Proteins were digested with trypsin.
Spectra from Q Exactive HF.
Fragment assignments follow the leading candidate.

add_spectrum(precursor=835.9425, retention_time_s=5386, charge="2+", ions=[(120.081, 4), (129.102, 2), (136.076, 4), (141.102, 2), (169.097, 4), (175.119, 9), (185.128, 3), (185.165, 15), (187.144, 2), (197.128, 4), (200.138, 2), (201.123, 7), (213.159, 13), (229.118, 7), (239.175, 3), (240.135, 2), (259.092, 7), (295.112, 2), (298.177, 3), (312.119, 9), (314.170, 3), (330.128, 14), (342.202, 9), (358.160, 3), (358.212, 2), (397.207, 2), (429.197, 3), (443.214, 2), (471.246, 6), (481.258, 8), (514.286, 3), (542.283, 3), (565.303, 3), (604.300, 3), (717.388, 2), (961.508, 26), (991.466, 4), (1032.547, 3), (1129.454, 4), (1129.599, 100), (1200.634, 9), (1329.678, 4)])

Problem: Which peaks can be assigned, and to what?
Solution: 175.119 y1, 604.300 y5, 717.388 y6, 961.508 y8, 481.258 y8^2, 1032.547 y9, 1129.599 y10, 565.303 y10^2, 1200.634 y11, 1329.678 y12, 213.159 b2, 342.202 b3, 471.246 b4, 542.283 b5, 185.165 a2, 514.286 a5, 141.102 int. AP-CO, 169.097 int. AP, 201.123 int. VE-CO, 229.118 int. VE, 240.135 int. APA, 259.092 int. EE, 312.119 int. EEA-H2O, 330.128 int. EEA, 358.160 int. VEE, 358.212 int. PFI, 429.197 int. VEEA, 120.081 imm F

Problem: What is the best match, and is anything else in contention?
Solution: LVEEAPAPFITEAQR
Conf.: 99%